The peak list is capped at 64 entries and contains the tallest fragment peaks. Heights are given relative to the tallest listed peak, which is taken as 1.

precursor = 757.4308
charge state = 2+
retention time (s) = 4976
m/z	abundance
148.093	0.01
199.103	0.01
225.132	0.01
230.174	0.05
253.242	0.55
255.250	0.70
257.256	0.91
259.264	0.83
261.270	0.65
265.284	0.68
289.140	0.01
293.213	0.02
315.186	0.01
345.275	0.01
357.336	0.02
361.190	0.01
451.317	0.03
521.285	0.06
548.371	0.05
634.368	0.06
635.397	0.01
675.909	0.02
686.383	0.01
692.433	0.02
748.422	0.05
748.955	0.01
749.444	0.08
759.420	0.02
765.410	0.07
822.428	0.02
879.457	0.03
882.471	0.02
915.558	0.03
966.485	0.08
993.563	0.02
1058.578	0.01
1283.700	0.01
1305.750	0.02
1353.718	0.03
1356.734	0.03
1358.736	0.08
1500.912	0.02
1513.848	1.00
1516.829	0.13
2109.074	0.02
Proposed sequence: [TMTpro]-TDLMGGSPK[TMTpro] (0.90)
Modified residues: a TMTpro tag on the N-terminus and a TMTpro tag on K9 | Molecular formula: C53[13C]14H114N12[15N]4O20S | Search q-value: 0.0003 | Species: Cricetulus griseus | Neutral mass: 1512.847 Da
Ion assignments: y(1) = 451.317, b(2) = 521.285, y(2) = 548.371, b(3) = 634.368, y(3) = 635.397, y(4) = 692.433, p-H2O(2+) = 748.422, y(5) = 749.444, b(4) = 765.410, b(5) = 822.428, b(6) = 879.457, b(7) = 966.485, y(7) = 993.563, p = 1513.848

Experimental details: organism=Cricetulus griseus. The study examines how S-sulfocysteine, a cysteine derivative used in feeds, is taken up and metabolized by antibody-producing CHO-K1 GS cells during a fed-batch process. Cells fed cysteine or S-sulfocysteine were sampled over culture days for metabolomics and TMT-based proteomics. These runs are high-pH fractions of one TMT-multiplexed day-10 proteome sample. Recorded for this sample: run type: fraction series; strain: CHO-K1 GS; material: cells; extract: tryptic peptides, high pH reversed-phase fraction; fraction: fraction 3. The proteins had been digested by trypsin. Run on timsTOF Pro.